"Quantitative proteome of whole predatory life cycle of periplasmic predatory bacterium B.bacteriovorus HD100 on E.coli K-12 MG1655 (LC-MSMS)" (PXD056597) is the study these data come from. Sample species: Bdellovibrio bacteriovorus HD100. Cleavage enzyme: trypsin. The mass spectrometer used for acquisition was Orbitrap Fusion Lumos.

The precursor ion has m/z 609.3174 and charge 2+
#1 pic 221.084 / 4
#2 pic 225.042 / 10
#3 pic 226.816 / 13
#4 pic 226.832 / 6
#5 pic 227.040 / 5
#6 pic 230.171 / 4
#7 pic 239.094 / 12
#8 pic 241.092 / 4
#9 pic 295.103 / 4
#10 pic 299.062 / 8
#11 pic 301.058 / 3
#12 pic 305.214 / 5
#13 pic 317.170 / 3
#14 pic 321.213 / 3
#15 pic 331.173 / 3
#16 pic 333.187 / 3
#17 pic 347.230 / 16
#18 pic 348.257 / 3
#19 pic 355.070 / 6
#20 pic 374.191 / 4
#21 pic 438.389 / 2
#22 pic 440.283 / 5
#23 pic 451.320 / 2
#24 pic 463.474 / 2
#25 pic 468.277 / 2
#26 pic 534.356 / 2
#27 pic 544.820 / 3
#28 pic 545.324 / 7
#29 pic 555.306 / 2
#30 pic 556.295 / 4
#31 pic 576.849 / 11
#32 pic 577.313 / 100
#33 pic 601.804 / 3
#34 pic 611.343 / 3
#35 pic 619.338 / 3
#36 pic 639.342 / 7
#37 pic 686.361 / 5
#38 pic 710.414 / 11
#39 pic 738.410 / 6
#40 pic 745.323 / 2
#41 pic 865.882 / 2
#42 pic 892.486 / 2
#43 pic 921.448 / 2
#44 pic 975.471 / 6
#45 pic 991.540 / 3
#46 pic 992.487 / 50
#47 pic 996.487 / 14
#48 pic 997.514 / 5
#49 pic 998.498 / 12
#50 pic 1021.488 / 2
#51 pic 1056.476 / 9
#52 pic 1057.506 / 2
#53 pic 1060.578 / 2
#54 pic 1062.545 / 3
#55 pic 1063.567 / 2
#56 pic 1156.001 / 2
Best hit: (tmtpro)-YGNVM(ox)ASR
Est. probability: 0.90
Other contenders: none in contention
Theoretical neutral mass: 1216.6195 Da
Mass error: +0.6 ppm
Share of listed intensity explained: 12%
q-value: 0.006
Organism: Bdellovibrio bacteriovorus
Precursor neutral mass: 1216.620 Da
Peak labels:
305.214 → cleaved tag
333.187 → y3
440.283 → a1
468.277 → b1
611.343 → a3
639.342 → b3
686.361 → y7-CH4SO
710.414 → a4
738.410 → b4
892.486 → b6-CH4SO